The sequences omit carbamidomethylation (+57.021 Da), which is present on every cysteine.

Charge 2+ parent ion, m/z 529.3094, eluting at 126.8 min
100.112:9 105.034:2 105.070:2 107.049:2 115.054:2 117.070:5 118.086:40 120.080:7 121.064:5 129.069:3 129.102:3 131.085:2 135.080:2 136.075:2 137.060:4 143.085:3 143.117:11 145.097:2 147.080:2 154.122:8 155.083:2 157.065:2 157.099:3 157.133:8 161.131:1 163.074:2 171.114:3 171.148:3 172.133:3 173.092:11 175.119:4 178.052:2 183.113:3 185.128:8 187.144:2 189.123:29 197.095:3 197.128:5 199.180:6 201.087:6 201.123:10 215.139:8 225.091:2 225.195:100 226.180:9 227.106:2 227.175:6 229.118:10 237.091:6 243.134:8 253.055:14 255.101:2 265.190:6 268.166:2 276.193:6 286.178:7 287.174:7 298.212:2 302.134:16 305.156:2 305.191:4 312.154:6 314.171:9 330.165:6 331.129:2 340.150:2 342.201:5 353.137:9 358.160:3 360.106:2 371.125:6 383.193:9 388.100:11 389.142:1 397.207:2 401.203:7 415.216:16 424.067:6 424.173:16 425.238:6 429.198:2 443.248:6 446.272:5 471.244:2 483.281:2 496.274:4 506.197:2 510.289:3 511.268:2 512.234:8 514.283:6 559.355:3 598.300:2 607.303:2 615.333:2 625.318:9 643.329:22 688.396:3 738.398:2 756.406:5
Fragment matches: [(118.09, "y1"), (189.12, "y2"), (229.12, "b2"), (342.20, "b3"), (443.25, "b4"), (514.28, "b5"), (643.33, "b6"), (756.41, "b7"), (171.11, "y2-H2O"), (425.24, "b4-H2O"), (496.27, "b5-H2O"), (625.32, "b6-H2O"), (738.40, "b7-H2O"), (201.12, "a2"), (615.33, "a6"), (268.17, "int. ITA-H2O"), (286.18, "int. ITA"), (298.21, "int. ILA"), (302.13, "int. TAE"), (312.15, "int. DIT-H2O"), (314.17, "int. AEI"), (330.17, "int. DIT"), (401.20, "int. DITA"), (415.22, "int. ITAE")]
Candidate: LDITAEILAV
Estimated probability: 0.99
Modifications: none | Formula: C48H84N10O16 | Share of listed intensity explained: 34% | Cleavages seen: 8 of 9 | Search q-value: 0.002 | Protein: BPI fold-containing family A member 1 (BPIFA1, Q9NP55) | Taxon: Homo sapiens | Precursor neutral mass: 1056.604 Da | Peptide ends: one end was not made by the enzyme | Stretches of unproven order: L1-D2

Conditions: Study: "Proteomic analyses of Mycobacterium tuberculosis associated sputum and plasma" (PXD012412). The study covers Mycobacterium tuberculosis and Homo sapiens. Proteomic survey of sputum and blood plasma from people with active tuberculosis, latent tuberculosis and healthy individuals, aiming to find biomarkers that distinguish infection outcomes. Conditions of this sample: extract: FASP tryptic digest. Proteolysis was carried out with trypsin. Spectra were recorded on Q Exactive using HCD fragmentation.